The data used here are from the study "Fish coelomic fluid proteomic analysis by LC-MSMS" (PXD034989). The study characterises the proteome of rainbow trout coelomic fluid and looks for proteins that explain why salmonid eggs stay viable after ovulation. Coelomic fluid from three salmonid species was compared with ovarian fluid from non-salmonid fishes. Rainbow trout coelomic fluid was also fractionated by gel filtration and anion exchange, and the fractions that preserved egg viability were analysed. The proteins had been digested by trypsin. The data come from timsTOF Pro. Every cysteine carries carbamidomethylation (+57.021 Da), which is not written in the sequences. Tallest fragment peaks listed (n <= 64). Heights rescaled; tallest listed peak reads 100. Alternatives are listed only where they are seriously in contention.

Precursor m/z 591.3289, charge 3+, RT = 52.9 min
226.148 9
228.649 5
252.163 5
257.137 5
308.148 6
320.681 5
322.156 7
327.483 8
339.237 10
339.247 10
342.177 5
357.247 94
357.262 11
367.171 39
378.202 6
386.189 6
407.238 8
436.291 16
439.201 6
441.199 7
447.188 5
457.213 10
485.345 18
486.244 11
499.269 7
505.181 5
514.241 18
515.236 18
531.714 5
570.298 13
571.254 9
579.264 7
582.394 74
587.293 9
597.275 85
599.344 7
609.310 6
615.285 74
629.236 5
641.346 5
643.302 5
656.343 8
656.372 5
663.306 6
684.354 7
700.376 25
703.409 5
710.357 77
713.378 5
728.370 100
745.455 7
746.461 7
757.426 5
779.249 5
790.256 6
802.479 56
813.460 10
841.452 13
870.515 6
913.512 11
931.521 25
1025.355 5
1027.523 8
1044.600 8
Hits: {"SAAHFTLIEGYPKPLK": "very high, 99%"}
PTMs: none
Calculated mass: 1770.9669 Da
Mass error: -1.1 ppm
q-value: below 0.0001
Precursor neutral mass: 1770.965 Da
Peak labels: 728.37 [b7], 357.25 [y3], 597.28 [b6-H2O], 710.36 [b7-H2O], 582.39 [y5], 615.29 [b6], 802.48 [y7], 367.17 [b4], 931.52 [y8], 700.38 [a7], 514.24 [b5], 485.35 [y4], 436.29 [PKPL internal], 841.45 [b8], 913.51 [y8-H2O], 486.24 [a5], 813.46 [a8], 339.24 [y3-H2O], 587.29 [a6], 1044.60 [y9], 1027.52 [b10], 745.46 [y6], 308.15 [b6 2+], 703.41 [y12 2+], 447.19 [EGYP internal]